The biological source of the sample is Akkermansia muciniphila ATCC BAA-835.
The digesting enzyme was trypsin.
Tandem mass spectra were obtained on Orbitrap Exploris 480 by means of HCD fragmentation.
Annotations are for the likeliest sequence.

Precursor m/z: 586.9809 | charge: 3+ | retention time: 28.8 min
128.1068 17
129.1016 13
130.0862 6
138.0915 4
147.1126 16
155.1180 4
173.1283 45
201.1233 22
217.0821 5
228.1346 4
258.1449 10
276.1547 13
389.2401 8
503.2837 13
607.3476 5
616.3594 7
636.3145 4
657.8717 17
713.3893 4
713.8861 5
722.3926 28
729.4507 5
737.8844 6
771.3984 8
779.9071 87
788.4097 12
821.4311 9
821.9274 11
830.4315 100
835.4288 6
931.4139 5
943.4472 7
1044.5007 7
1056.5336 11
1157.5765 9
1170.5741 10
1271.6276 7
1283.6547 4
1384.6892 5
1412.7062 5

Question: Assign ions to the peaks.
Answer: 147.1126 (y_1), 276.1547 (y_2), 389.2401 (y_3), 503.2837 (y_4), 729.4507 (y_6), 607.3476 (y_10(2+)), 657.8717 (y_11(2+)), 722.3926 (y_12(2+)), 779.9071 (y_13(2+)), 830.4315 (y_14(2+)), 201.1233 (b_2), 129.1016 (y_1-H2O), 130.0862 (y_1-NH3), 258.1449 (y_2-H2O), 713.3893 (y_12-H2O(2+)), 713.8861 (y_12-NH3(2+)), 771.3984 (y_13-NH3(2+)), 821.4311 (y_14-H2O(2+)), 173.1283 (a_2), 217.0821 (internal TD), 228.1346 (internal IN), 821.9274 (y_14-H2O(2+)+i)

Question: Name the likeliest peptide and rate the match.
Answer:
- VTDETVRNDLINLEK [confident, 99%]

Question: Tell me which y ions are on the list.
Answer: y1, y2, y3, y4, y6, y10, y11, y12, y13 and y14.